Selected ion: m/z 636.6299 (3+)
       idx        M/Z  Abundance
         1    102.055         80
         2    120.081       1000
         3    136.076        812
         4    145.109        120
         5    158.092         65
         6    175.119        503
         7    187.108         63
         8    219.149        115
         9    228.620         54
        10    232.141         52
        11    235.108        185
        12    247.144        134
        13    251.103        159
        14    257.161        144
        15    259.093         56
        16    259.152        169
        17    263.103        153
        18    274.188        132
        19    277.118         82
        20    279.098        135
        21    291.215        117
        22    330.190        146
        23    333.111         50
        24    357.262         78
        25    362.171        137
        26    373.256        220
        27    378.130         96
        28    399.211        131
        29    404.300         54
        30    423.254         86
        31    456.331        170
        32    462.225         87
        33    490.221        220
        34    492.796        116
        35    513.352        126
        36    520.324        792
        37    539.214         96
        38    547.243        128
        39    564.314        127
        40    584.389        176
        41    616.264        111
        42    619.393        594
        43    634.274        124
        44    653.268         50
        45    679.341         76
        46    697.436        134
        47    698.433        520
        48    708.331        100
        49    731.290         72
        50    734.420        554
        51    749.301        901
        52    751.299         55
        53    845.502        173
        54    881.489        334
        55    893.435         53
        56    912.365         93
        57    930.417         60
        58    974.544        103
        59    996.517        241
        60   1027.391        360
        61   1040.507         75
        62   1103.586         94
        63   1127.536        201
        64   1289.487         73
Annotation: 175.119 y1, 274.188 y2, 373.256 y3, 520.324 y4, 619.393 y5, 734.420 y6, 881.489 y7, 996.517 y8, 259.152 b1, 330.190 b2, 490.221 b3, 547.243 b4, 634.274 b5, 749.301 b6, 912.365 b7, 1027.391 b8, 1289.487 b10, 158.092 y1-NH3, 257.161 y2-NH3, 616.264 b5-H2O, 731.290 b6-H2O, 462.225 a3, 219.149 int(VF-CO), 235.108 int(DF-CO), 247.144 int(VF), 251.103 int(DY-CO), 263.103 int(DF), 279.098 int(DY), 362.171 int(FDV), 378.130 int(DFD), 120.081 imm(F), 136.076 imm(Y), 145.109 tag ion
Ranking:
#1 [iTRAQ4plex]-NAC[Carbamidomethyl]GSDYDFDVFVVR [0.99]
PTMs: an iTRAQ 4-plex tag on the N-terminus and carbamidomethylation on C3; Mass error: +1.9 ppm; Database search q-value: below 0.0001; From protein: NADH dehydrogenase [ubiquinone] flavoprotein 1, mitochondrial (Ndufv1, Q91YT0); Protein positions: 185-199; Species: Mus musculus; Measured neutral mass: 1906.868 Da

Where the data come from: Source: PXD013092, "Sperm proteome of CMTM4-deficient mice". Origin (species): Mus musculus. Experimental condition: material: sperm; itraq mix: Cmtm4 knockout and wild type. The protease here was trypsin. Data were collected on Q Exactive.